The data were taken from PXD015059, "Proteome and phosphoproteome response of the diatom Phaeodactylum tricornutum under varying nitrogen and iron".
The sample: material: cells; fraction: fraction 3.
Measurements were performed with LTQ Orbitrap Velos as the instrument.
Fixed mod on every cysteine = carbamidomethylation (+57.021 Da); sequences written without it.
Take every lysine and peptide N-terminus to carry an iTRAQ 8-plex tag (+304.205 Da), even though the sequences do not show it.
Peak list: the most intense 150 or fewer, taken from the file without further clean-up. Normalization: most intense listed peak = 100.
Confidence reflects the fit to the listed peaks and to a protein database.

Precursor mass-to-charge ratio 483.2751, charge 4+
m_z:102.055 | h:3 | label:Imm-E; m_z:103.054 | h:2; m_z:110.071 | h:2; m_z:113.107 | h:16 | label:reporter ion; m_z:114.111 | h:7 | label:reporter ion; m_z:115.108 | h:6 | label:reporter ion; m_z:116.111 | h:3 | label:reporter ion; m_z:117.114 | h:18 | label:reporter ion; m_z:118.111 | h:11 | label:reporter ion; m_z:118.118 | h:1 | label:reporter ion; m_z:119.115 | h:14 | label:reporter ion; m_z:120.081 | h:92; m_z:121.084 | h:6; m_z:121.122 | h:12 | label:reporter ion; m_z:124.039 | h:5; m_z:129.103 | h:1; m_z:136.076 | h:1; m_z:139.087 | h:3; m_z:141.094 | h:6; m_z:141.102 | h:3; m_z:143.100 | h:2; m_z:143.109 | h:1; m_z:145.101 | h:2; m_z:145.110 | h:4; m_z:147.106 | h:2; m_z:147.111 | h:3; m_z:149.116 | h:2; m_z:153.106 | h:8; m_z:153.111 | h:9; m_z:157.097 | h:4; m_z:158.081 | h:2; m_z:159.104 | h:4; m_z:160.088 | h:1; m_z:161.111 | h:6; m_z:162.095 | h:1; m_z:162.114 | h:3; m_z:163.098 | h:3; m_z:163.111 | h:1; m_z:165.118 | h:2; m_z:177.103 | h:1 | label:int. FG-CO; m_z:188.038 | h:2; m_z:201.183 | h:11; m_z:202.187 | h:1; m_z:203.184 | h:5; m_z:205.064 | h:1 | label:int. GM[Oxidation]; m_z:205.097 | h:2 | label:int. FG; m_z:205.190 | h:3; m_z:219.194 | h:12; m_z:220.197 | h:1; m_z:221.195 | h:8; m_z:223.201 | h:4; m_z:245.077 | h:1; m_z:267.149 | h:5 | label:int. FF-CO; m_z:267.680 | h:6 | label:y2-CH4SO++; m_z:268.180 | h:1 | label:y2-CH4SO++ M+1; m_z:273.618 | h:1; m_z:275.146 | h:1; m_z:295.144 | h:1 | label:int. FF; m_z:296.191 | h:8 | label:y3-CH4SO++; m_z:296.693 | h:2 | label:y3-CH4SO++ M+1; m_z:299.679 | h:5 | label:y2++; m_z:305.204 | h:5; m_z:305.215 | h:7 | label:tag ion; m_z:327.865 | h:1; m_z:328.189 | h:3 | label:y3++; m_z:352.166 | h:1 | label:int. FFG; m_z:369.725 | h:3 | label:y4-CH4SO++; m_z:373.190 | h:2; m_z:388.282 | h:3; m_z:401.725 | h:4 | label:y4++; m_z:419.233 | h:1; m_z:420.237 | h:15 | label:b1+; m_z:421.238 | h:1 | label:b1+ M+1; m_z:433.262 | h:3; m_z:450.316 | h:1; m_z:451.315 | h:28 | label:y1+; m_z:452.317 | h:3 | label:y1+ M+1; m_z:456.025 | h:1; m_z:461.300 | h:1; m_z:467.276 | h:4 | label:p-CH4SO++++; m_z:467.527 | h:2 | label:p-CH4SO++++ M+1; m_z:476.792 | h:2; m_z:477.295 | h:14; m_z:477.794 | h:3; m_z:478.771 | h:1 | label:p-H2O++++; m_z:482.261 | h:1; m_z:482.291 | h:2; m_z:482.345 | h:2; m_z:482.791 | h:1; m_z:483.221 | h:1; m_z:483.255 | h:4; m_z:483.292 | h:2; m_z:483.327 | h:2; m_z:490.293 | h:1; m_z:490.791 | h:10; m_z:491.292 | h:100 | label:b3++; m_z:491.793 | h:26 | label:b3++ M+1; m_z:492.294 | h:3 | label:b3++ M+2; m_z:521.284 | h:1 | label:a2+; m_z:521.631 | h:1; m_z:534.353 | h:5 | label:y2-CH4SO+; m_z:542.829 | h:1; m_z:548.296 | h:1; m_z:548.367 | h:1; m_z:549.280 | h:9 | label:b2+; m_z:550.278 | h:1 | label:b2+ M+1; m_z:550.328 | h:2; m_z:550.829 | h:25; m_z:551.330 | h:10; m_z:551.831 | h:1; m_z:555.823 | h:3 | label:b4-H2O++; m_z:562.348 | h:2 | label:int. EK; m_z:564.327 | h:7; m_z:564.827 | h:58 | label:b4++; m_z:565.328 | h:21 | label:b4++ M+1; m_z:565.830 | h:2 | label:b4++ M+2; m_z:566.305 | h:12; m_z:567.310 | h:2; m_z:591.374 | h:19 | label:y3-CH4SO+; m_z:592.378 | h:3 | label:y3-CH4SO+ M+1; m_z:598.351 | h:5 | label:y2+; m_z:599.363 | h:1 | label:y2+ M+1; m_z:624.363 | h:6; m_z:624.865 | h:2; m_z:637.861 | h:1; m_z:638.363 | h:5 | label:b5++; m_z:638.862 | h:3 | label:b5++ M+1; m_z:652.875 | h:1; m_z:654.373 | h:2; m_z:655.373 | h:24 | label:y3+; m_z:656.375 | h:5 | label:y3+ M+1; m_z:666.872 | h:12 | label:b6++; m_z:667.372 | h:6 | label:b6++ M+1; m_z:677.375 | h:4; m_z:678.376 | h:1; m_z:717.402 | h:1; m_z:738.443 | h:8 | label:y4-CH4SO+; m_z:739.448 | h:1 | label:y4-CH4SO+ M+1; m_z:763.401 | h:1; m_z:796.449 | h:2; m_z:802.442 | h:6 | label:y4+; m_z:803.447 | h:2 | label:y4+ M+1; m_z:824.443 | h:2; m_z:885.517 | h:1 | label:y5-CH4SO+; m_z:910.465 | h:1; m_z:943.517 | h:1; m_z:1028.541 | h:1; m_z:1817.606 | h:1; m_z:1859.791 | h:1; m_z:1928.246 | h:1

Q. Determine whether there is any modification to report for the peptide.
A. Yes, the peptide carries oxidation on M7.

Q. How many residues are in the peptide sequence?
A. A total of 8 residues.

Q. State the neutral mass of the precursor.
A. 1929.071 Da, found by subtracting 1.00728 from the m/z and multiplying the difference by 4.

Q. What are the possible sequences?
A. DEKFFGM[Oxidation]K
Match probability: 99%

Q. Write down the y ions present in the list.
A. y1, y2, y3 and y4.

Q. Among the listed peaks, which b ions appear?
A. b1, b2, b3, b4, b5 and b6.

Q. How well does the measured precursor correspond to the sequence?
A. Calculation gives m/z 483.2772, hence an error of -4.4 ppm.